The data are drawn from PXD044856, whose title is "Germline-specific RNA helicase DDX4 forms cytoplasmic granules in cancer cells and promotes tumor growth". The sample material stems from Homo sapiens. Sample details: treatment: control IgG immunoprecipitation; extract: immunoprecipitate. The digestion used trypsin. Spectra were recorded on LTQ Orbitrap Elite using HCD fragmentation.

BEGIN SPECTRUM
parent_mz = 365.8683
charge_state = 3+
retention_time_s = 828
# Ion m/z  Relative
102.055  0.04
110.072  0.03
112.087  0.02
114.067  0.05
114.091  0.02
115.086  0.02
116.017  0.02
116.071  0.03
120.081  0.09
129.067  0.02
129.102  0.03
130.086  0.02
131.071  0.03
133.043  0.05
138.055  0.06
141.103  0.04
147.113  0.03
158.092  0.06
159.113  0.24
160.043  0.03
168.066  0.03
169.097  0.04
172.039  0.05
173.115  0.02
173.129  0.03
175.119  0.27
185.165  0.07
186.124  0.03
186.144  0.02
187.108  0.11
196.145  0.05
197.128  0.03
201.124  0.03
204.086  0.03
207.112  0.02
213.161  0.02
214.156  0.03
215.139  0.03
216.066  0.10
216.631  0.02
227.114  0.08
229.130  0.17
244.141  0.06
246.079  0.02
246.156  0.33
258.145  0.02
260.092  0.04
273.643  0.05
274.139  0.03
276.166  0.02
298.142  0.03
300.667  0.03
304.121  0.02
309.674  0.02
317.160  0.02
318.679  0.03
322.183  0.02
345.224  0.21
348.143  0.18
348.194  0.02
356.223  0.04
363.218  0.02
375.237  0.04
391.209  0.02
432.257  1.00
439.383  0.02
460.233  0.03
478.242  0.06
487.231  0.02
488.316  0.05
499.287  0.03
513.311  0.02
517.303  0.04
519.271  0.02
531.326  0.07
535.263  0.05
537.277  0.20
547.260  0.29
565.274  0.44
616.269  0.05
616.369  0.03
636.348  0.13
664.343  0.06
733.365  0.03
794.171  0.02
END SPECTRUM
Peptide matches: {"SRFSSVSVAR": "99%"}
Modified residues: none | Elemental formula: C46H78N16O15 | Theoretical neutral mass: 1094.5833 Da | Observed mass: 1094.583 Da | Residues the ladder does not order: S1-R2
Peak assignments: 112.087 [imm R-NH3], 120.081 [imm F], 158.092 [y1-NH3+], 159.113 [int(SV-CO)], 169.097 [int(SV-H2O)], 173.115 [y3++], 175.119 [y1+], 187.108 [int(SV)], 216.631 [y4++], 227.114 [b2-NH3+], 229.130 [y2-NH3+], 244.141 [b2+], 246.156 [y2+], 258.145 [int(SVA)], 274.139 [int(SSV)], 345.224 [y3+], 363.218 [a3+], 391.209 [b3+], 432.257 [y4+], 460.233 [b4-H2O+], 478.242 [b4+], 513.311 [y5-H2O+], 531.326 [y5+], 537.277 [a5+], 547.260 [b5-H2O+], 565.274 [b5+], 636.348 [a6+], 664.343 [b6+], 733.365 [b7-H2O+]